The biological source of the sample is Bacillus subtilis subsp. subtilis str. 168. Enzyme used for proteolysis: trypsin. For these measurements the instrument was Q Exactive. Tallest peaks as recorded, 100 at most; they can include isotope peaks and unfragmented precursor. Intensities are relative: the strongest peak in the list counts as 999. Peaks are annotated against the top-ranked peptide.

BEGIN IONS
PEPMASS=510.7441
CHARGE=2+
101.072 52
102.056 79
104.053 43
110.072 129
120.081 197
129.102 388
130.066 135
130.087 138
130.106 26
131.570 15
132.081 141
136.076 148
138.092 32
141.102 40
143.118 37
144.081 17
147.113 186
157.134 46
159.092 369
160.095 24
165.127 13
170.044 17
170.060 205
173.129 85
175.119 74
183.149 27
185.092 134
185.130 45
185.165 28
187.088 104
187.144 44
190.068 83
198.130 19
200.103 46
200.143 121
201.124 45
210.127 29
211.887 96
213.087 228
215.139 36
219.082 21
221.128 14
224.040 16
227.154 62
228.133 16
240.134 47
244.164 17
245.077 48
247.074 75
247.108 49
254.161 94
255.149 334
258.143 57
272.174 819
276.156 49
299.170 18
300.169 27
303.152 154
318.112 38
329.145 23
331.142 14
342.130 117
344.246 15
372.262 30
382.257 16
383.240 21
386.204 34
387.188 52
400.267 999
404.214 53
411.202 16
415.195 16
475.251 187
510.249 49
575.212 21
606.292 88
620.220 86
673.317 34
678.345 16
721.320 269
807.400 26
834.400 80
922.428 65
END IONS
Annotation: [(147.113, "y1"), (276.156, "y2"), (404.214, "y3"), (475.251, "y4"), (606.292, "y5"), (721.320, "y6"), (834.400, "y7"), (300.169, "b2"), (415.195, "b3"), (129.102, "y1-H2O"), (130.087, "y1-NH3"), (258.143, "y2-H2O"), (386.204, "y3-H2O"), (387.188, "y3-NH3"), (272.174, "a2"), (318.112, "internal DMA"), (329.145, "internal AQE"), (331.142, "internal MAQ"), (101.072, "immonium Q"), (102.056, "immonium E"), (104.053, "immonium M"), (159.092, "immonium W"), (130.106, "y1-H2O 13C"), (160.095, "immonium W 13C")]
Peptide: WIDMAQEK (0.99)
Chemical formula: C45H69N11O14S | Precursor mass error: -0.9 ppm | Explained intensity: 39% | Bond coverage: 7 of 7 | Protein match: Urocanate hydratase (hutU, P25503)